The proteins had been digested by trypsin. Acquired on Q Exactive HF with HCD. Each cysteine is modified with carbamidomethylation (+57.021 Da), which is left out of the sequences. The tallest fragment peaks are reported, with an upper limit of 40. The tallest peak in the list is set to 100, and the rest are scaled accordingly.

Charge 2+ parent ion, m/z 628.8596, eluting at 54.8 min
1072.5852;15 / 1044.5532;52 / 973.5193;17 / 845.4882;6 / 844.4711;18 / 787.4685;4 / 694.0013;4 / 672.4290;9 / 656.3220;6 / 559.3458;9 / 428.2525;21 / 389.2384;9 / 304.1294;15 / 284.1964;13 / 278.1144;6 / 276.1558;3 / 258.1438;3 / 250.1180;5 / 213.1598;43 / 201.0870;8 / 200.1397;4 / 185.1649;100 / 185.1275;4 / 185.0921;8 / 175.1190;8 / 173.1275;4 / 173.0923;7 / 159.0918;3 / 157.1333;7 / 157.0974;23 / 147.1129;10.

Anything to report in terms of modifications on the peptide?
The answer is no.

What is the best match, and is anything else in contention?
VIAEGDLGIIEK
Match confidence: 0.99

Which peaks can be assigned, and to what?
a2 at 185.1649, y10 at 1044.5532, b2 at 213.1598, y8 at 844.4711, y9 at 973.5193, b3 at 284.1964, y1 at 147.1129, y6 at 672.4290, y3 at 389.2384, y5 at 559.3458, int(AE) at 201.0870, int(IA-CO) at 157.1333, int(AE-CO) at 173.0923, int(IA) at 185.1275, y2 at 276.1558, y2-H2O at 258.1438